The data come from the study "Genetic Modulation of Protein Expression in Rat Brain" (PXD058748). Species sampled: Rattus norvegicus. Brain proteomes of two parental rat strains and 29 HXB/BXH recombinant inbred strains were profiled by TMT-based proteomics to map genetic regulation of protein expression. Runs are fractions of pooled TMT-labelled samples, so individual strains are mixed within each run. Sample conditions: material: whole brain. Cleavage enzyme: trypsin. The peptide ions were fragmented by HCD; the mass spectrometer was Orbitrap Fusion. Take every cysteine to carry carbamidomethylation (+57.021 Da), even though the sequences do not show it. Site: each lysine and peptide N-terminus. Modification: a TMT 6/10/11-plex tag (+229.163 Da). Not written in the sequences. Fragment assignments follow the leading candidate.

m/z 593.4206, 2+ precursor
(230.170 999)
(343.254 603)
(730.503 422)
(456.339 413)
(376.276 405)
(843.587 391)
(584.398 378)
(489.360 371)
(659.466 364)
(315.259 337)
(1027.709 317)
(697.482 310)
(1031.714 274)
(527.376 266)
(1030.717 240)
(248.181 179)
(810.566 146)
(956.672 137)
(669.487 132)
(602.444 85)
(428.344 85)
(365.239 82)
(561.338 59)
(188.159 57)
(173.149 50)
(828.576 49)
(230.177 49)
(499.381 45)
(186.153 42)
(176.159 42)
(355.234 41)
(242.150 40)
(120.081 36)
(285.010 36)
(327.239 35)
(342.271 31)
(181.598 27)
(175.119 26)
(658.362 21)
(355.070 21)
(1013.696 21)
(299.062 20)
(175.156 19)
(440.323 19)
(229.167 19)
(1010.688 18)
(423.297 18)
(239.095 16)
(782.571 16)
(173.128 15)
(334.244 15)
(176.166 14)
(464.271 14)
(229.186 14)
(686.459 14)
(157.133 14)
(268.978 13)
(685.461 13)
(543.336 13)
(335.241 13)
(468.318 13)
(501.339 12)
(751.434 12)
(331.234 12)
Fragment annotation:
  230.170 intact tag
  242.150 int. LAG
  315.259 a1
  343.254 b1
  355.234 int. LAGI
  376.276 y1
  428.344 a2
  456.339 b2
  489.360 y2
  499.381 a3
  527.376 b3
  584.398 b4
  602.444 y3
  659.466 y4
  669.487 a5
  697.482 b5
  730.503 y5
  782.571 a6
  810.566 b6
  843.587 y6
Sequence: LLAGILK
How sure: 0.70
Alternative assignments: LLAGLLK (0.30)
Leucine and isoleucine cannot be told apart here.
Neutral mass: 1184.827 Da